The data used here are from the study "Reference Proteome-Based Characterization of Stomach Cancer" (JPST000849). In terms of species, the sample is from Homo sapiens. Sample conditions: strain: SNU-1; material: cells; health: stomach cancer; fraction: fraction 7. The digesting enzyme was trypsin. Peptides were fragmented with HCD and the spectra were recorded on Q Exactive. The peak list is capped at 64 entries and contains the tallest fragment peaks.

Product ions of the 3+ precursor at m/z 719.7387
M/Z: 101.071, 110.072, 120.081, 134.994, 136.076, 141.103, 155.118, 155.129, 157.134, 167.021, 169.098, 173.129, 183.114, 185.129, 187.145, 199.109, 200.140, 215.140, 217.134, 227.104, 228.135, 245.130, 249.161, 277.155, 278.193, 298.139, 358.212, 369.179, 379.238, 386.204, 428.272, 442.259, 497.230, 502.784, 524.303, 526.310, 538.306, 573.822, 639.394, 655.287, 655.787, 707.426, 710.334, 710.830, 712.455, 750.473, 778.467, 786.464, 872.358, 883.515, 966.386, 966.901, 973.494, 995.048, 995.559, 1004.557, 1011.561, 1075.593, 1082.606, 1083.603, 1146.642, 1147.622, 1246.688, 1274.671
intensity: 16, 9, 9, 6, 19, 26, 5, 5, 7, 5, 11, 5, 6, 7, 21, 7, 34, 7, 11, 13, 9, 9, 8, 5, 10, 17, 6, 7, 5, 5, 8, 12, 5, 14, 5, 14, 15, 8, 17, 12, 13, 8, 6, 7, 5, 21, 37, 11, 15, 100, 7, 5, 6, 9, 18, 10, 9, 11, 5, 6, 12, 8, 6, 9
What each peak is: 101.071 [immonium Q]; 120.081 [immonium F]; 141.103 [a(2)]; 169.098 [b(2)]; 199.109 [int. TP]; 217.134 [int. PF-CO]; 227.104 [int. PE]; 245.130 [int. PF]; 278.193 [y(2)]; 298.139 [int. PEA]; 358.212 [int. PFL]; 369.179 [int. PEAA]; 379.238 [y(3)]; 428.272 [b(4)]; 442.259 [y(7)++]; 502.784 [b(10)++]; 526.310 [y(4)]; 538.306 [b(11)++]; 573.822 [b(12)++]; 639.394 [y(5)]; 750.473 [a(8)]; 778.467 [b(8)]; 786.464 [y(6)]; 883.515 [y(7)]; 995.048 [y(18)++]; 995.559 [y(18)++ iso1]; 1004.557 [b(10)]; 1011.561 [y(8)]; 1075.593 [b(11)]; 1082.606 [y(9)]; 1083.603 [y(9) iso1]; 1146.642 [b(12)]; 1274.671 [b(13)]
Peptide call: APPR[+6.0201]PGPVPEAAQPFLFTPR[+6.0201]
ID confidence: 0.99
Modifications: a heavy SILAC label on R4 and a heavy SILAC label on R20; Elemental formula: C89[13C]12H153N27O25; Monoisotopic mass: 2156.1934 Da; Precursor mass error: +0.4 ppm; Matched intensity: 65%; Cleavages seen: 12 of 19; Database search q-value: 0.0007; Organism: Homo sapiens; Neutral mass: 2156.194 Da